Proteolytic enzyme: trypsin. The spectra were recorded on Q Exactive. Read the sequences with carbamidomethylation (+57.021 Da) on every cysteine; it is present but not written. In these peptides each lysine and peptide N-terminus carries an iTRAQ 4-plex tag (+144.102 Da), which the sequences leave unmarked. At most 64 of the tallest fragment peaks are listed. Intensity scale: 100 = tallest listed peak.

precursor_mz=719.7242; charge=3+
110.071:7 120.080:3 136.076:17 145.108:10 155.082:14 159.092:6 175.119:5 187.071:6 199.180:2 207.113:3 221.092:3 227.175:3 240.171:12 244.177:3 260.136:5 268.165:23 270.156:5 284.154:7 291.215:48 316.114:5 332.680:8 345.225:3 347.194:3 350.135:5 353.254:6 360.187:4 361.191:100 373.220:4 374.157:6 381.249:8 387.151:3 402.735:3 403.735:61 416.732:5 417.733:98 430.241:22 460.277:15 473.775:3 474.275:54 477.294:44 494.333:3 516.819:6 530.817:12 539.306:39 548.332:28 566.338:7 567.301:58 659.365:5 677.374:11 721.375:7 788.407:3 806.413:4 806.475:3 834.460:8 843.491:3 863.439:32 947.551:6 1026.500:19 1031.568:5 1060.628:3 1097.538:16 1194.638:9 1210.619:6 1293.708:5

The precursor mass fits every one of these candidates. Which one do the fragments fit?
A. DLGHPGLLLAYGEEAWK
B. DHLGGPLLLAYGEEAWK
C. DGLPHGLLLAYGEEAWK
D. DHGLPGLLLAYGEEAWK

Chosen: A (DLGHPGLLLAYGEEAWK). Matched b and y ion counts: 24 for A, 21 for B, 21 for C and 22 for D.

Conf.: 99%
Peak labels: 110.07 (imm(H)) | 136.08 (imm(Y)) | 145.11 (intact tag) | 155.08 (PG internal) | 159.09 (imm(W)) | 187.07 (GE internal) | 199.18 (LL-CO internal) | 221.09 (YG internal) | 227.18 (LL internal) | 260.14 (b1) | 268.17 (PGL internal) | 284.15 (b4++) | 291.22 (y1) | 316.11 (GEE internal) | 332.68 (b5++) | 345.23 (a2) | 350.14 (YGE internal) | 361.19 (b6++) | 373.22 (b2) | 381.25 (PGLL internal) | 387.15 (GEEA internal) | 417.73 (b7++) | 430.24 (b3) | 474.28 (b8++) | 477.29 (y2) | 494.33 (PGLLL internal) | 530.82 (b9++) | 539.31 (a4) | 548.33 (y3) | 566.34 (b10++) | 567.30 (b4) | 659.37 (y4-H2O) | 677.37 (y4) | 721.38 (b6) | 788.41 (y5-H2O) | 806.41 (y5) | 834.46 (b7) | 863.44 (y6) | 947.55 (b8) | 1026.50 (y7) | 1060.63 (b9) | 1097.54 (y8) | 1210.62 (y9)